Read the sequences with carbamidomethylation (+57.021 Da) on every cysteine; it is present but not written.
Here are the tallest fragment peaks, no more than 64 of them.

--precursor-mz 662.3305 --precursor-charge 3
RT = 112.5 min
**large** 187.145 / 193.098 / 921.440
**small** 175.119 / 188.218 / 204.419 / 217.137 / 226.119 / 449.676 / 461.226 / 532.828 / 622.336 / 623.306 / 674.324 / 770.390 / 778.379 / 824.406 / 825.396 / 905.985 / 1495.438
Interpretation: MLGAGTVASYLPSDQFATR 0.90
PTMs: none; Chemical formula: C87H137N23O28S; Precursor mass error: -1.4 ppm; Share of listed intensity explained: 51%; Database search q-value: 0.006; Measured neutral mass: 1983.970 Da; Order not shown by the fragments: M1-G5, T6-L11, S13-D14, Q15-T18
Matched peaks:
175.119: y1
217.137: a2
461.226: y8^2
622.336: y5
770.390: b9-18
778.379: y14^2
824.406: y7
921.440: y8

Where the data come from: The analysed material came from Cupriavidus metallidurans CH34. Cupriavidus metallidurans CH34 and its plasmid-free derivative AE104 were challenged with a toxic metal mix or starved of metals with EDTA and compared with untreated controls. Label-free bottom-up proteomics measured the proteome changes after 3 hours (1.5 cell duplications), in soluble and membrane fractions. The sample: medium: Tris-buffered mineral salt medium with sodium gluconate. Proteins were subjected to digestion with trypsin. Fragmentation was carried out by HCD, with Orbitrap Exploris 480 as the instrument.